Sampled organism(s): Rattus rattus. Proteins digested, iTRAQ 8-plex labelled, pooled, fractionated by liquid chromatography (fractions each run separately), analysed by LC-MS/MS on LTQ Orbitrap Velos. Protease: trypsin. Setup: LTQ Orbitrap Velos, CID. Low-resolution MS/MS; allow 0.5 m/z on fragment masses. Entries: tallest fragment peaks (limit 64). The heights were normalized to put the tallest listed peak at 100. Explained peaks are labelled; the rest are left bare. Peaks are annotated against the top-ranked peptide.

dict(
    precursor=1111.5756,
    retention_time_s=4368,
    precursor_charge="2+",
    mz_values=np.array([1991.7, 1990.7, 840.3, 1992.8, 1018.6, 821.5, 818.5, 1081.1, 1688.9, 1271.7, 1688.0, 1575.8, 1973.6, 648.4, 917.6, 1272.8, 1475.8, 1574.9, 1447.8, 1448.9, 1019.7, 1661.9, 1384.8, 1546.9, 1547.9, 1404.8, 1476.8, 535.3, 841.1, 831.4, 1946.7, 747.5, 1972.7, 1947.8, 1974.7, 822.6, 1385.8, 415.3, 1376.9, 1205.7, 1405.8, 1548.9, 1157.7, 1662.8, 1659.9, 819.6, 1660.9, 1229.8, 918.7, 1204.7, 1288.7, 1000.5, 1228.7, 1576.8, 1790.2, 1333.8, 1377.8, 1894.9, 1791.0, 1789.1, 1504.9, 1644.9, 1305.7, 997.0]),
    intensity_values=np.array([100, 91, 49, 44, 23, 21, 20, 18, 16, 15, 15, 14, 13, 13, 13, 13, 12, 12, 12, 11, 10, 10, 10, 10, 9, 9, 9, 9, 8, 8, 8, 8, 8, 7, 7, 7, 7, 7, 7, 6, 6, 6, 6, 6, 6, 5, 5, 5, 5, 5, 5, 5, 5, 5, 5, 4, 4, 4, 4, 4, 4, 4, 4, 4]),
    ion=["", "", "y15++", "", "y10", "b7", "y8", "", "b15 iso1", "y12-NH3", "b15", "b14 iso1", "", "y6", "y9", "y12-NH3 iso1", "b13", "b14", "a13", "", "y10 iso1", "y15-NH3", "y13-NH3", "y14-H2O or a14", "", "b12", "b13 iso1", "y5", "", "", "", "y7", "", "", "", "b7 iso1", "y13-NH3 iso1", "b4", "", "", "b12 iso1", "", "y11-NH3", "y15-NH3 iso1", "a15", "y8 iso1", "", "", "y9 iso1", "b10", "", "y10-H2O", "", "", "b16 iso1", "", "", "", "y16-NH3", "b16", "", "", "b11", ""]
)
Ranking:
* [Acetyl]-TSALENYINRTVAVITSDGR (almost certain)
Matched intensity: 50%
Bond coverage: 10 of 19